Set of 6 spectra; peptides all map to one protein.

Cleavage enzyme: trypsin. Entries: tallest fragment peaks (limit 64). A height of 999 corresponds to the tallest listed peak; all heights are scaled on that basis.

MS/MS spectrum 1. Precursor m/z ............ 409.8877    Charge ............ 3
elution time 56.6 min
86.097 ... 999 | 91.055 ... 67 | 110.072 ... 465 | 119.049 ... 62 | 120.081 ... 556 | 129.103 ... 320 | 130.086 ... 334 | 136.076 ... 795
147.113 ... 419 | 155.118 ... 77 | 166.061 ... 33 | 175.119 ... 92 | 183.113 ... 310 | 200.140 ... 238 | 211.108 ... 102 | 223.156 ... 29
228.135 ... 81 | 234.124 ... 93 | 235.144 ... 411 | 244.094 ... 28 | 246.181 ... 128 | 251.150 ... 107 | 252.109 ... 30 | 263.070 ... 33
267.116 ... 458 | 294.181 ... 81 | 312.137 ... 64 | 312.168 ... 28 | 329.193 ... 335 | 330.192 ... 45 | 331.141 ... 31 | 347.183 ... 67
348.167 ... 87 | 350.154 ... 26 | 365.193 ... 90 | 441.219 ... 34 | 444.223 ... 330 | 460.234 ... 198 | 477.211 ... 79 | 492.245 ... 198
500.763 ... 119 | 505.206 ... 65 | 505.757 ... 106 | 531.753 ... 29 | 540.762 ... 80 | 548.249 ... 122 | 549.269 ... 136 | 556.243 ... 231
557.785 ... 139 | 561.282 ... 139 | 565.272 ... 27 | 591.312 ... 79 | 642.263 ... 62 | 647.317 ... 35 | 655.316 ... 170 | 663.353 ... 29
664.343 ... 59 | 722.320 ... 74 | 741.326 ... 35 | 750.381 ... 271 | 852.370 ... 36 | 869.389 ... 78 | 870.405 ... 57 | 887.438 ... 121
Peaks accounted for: 86.097: L/I immonium; 120.081: F immonium; 110.072: H immonium; 147.113: y1; 130.086: y1-NH3; 444.223: y7²⁺; 129.103: y1-H2O; 750.381: y6; 200.140: a2; 557.785: y9²⁺; 549.269: y9-NH3²⁺; 246.181: y2; 887.438: y7; 500.763: y8²⁺; 251.150: int. LH; 211.108: b2-NH3; 365.193: int. NLH; 228.135: b2; 505.206: int. NENF; 870.405: y7-NH3; 252.109: int. HN; 223.156: int. LH-CO; 244.094: int. NE
Ranked matches:
- LNLHNENFVK (confidence 0.99)

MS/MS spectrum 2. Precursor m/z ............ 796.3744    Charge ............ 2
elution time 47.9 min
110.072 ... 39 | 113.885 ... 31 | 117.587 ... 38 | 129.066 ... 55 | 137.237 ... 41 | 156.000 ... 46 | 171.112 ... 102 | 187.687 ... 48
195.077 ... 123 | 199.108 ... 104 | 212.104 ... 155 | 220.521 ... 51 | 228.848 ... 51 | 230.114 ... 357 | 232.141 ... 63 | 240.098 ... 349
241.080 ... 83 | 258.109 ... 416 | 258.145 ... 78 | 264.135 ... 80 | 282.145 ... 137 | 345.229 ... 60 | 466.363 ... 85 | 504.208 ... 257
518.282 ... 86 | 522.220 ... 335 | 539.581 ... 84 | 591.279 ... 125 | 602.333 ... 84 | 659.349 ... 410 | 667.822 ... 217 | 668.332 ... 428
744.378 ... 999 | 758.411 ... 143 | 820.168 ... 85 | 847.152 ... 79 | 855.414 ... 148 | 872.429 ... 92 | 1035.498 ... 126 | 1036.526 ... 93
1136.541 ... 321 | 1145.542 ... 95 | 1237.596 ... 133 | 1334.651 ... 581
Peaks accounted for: 744.378: y6; 1334.651: y11; 258.109: b2; 230.114: a2; 240.098: b2-H2O; 1136.541: y9; 667.822: y11²⁺; 855.414: y7-NH3; 1237.596: y10; 1035.498: y8; 591.279: int. PTTYQ; 199.108: int. PT; 171.112: int. PT-CO; 872.429: y7; 518.282: y4; 241.080: b2-NH3; 258.145: y2-H2O
Ranked matches:
- QEPTTYQPEEIEK (confidence 0.99)

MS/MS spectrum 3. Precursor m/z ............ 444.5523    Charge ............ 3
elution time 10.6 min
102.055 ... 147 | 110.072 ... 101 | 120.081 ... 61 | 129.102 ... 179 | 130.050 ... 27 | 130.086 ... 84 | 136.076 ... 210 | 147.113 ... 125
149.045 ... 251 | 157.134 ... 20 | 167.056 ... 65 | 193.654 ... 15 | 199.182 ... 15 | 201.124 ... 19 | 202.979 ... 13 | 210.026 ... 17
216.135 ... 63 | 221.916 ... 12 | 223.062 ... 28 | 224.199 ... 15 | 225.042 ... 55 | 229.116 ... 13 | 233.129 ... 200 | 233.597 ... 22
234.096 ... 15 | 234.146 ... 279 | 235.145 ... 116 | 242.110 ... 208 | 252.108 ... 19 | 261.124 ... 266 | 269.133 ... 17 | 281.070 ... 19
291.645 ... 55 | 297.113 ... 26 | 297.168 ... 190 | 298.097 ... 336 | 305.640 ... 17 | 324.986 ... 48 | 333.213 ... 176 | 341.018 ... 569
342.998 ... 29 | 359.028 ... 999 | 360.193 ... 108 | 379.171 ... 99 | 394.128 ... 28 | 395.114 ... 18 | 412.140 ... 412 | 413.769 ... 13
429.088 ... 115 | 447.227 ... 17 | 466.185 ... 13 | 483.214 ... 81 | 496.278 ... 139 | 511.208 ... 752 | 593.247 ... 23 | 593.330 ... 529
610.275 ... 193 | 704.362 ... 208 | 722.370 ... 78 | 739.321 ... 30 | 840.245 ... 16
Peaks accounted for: 511.208: b4; 593.330: y5; 412.140: b3; 298.097: b2; 234.146: y2; 261.124: int. PY; 136.076: Y immonium; 704.362: y6-H2O; 233.129: int. PY-CO; 610.275: b5; 297.168: y5²⁺; 129.102: y1-H2O; 333.213: y3; 102.055: E immonium; 496.278: y4; 147.113: y1; 360.193: int. PYV; 110.072: H immonium; 130.086: y1-NH3; 483.214: a4; 722.370: y6; 216.135: y2-H2O; 739.321: b6; 394.128: b3-H2O; 593.247: b5-NH3; 201.124: int. VE-CO; 252.108: int. HN; 395.114: b3-NH3; 305.640: b5²⁺; 447.227: int. PYVS; 229.116: int. VE
Ranked matches:
- C(cam)HNVVEPYVSK (confidence 0.99)

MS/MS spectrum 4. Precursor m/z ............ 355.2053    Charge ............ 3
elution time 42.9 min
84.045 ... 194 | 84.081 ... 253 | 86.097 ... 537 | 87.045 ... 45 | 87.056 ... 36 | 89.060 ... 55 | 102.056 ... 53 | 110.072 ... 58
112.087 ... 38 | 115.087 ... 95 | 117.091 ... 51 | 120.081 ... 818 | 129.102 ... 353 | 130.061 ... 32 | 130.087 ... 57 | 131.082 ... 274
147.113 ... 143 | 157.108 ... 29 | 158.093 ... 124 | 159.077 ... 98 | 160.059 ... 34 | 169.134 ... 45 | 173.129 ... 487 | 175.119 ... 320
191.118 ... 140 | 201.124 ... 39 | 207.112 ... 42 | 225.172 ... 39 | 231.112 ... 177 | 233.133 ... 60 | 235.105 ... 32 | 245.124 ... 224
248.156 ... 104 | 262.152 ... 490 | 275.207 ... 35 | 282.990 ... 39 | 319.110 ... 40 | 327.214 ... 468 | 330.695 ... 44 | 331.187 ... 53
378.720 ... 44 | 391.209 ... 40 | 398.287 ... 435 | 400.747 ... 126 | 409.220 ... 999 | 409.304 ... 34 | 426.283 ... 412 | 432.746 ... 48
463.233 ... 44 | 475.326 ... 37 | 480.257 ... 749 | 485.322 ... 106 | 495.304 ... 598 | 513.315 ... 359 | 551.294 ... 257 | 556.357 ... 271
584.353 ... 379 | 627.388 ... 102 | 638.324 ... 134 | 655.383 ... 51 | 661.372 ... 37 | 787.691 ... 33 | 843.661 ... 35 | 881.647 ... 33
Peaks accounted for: 409.220: y3; 120.081: F immonium; 480.257: y4; 495.304: b5-H2O; 86.097: L/I immonium; 262.152: y2; 327.214: b3; 398.287: a4; 426.283: b4; 584.353: b6; 513.315: b5; 175.119: y1; 131.082: int. SA-CO; 556.357: a6; 551.294: y5; 245.124: y2-NH3; 638.324: y6; 158.093: y1-NH3; 485.322: a5; 248.156: b5-H2O²⁺; 159.077: int. SA; 655.383: b7; 463.233: y4-NH3; 391.209: y3-H2O; 112.087: R-NH3 immonium; 157.108: y1-H2O
Ranked matches:
- RLGVSAAFSR (confidence 0.99)

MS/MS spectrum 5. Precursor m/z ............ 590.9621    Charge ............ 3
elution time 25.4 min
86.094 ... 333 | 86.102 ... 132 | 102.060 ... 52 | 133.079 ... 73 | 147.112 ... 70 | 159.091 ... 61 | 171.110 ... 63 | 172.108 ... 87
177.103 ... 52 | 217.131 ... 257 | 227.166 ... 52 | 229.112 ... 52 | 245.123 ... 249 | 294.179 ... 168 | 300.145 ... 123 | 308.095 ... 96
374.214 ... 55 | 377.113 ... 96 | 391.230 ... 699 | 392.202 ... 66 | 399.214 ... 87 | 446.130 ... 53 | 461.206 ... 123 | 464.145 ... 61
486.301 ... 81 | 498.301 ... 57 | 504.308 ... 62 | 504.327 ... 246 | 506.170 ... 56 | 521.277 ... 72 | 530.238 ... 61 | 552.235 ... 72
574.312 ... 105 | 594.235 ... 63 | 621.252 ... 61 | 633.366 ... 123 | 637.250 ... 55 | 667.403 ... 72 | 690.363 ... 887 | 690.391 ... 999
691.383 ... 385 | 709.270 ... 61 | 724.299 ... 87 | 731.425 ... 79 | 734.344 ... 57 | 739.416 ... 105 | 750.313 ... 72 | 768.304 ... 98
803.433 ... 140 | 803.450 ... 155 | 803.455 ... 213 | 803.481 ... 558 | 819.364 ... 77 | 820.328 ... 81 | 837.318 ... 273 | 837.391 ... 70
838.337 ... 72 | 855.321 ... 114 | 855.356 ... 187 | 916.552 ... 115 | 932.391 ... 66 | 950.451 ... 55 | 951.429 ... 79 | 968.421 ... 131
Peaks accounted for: 690.391: y6; 391.230: y3; 86.094: L/I immonium; 837.318: b7-H2O; 504.327: y4; 803.455: y7; 294.179: y2; 968.421: b8; 633.366: y5; 916.552: y8; 855.321: b7; 768.304: b6; 377.113: int. C(cam)SE; 552.235: b4; 147.112: y1; 392.202: b3; 464.145: int. C(cam)SES; 621.252: b5-H2O; 374.214: y3-NH3
Ranked matches:
- MLFC(cam)SESLLGELPFK (confidence 0.99)

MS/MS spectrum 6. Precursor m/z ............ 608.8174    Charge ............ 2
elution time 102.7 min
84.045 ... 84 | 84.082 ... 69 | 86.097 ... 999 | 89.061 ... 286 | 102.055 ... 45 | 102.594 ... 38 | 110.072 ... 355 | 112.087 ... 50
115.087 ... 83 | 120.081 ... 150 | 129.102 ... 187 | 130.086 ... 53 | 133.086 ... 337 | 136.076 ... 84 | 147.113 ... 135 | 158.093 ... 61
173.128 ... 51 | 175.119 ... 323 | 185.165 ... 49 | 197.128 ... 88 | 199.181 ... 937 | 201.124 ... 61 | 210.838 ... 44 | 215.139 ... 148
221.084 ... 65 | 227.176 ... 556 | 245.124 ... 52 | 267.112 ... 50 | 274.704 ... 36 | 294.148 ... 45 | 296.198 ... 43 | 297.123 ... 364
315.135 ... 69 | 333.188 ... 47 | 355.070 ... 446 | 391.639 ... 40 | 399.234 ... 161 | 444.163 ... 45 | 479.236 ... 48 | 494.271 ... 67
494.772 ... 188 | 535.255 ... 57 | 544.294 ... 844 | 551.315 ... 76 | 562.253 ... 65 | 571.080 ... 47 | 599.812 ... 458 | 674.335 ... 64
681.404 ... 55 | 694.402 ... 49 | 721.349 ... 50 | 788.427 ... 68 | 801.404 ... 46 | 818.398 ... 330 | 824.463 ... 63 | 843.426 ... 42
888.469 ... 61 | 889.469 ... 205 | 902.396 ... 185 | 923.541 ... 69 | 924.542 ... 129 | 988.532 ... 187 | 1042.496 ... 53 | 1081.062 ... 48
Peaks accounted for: 86.097: L/I immonium; 544.294: y8²⁺; 599.812: parent-H2O²⁺; 818.398: y6; 175.119: y1; 399.234: b3; 215.139: a2; 84.045: E-H2O immonium; 158.093: y1-NH3; 535.255: y4; 1042.496: b8; 245.124: y2-NH3; 112.087: R-NH3 immonium; 721.349: y5; 479.236: y7-NH3²⁺; 102.055: a1
Ranked matches:
- ELRPWC(cam)ISR (confidence 0.95)

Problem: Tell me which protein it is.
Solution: Valine--tRNA ligase (valS, P56000, Helicobacter pylori).

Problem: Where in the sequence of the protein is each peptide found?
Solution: QEPTTYQPEEIEK (5-17), RLGVSAAFSR (139-148), CHNVVEPYVSK (353-363), ELRPWCISR (401-409), MLFCSESLLGELPFK (504-518), LNLHNENFVK (831-840).

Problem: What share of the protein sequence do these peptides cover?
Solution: covered=68; length=874 residues; coverage=8%